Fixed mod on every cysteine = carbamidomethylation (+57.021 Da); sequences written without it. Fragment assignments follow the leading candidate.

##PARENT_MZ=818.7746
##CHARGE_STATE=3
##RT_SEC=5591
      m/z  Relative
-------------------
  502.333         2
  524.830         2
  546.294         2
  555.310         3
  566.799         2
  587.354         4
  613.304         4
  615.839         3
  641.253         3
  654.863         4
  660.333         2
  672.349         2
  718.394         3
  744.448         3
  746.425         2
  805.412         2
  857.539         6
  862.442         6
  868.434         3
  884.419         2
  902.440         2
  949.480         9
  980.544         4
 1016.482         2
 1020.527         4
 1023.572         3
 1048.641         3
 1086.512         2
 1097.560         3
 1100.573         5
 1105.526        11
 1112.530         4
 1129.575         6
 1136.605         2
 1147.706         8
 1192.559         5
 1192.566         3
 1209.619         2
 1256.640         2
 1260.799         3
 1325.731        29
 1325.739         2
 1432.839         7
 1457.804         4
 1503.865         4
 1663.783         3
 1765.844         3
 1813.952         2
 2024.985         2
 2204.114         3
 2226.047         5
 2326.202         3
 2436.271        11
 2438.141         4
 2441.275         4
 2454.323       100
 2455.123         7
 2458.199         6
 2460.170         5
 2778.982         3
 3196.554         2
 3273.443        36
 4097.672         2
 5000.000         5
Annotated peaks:
y4: 502.33
y6 +EI: 744.45
y7 +L: 857.54
y11: 1325.73
y18++: 1097.56
b7: 902.44
b8 +N: 1016.48
b9 +L: 1129.58
y11-NH3++: 654.86
b7-H2O: 884.42
b9-NH3: 1112.53
Sequence: FIELHFDNLPQNELEIIIEK
Confidence: fairly high, 90%
Alternative assignments: none close
Mods: none | Formula: C114H176N26O34 | Calculated mass: 2453.2842 Da | Precursor mass error: +7.2 ppm | Explained intensity: 16% | Observed mass: 2453.302 Da | Order not shown by the fragments: F1-I2, E3-D7, P10-E13, E15-I16, I17-K20

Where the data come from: Taxon: Adineta vaga. The sample: material: whole animal soluble protein extract. The sample was digested using trypsin. Run on timsTOF Pro.